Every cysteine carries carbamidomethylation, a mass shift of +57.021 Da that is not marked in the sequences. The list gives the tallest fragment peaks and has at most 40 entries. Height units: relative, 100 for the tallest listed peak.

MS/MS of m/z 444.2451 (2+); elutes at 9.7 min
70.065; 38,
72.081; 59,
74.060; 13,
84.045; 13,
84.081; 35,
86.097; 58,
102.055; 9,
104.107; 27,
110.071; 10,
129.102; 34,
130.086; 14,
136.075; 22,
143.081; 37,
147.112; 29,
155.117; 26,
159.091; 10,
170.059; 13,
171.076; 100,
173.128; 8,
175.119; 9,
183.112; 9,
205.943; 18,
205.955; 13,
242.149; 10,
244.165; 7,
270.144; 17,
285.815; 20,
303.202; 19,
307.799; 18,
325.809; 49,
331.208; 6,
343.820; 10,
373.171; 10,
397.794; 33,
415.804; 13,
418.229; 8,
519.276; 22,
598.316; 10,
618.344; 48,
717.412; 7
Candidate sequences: {"(+26)-SGVVTDGVK": "favoured, 75%", "something else": "outside chance, 25%"}
Precursor neutral mass: 886.476 Da
Fragment annotation: 147.112 [y1], 303.202 [y3], 418.229 [y4], 519.276 [y5], 618.344 [y6], 717.412 [y7], 171.076 [b2], 270.144 [b3], 129.102 [y1-H2O], 130.086 [y1-NH3], 143.081 [a2], 242.149 [a3], 373.171 [internal-VTDG], 72.081 [immonium V], 74.060 [immonium T], 84.081 [immonium K-NH3]

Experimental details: The sample under study is from Mus musculus. The sample: genotype: wild type; treatment: anti-MCCA antibody pull-down. Cleaved with trypsin. Instrument used: Q Exactive. Fragmentation used: HCD.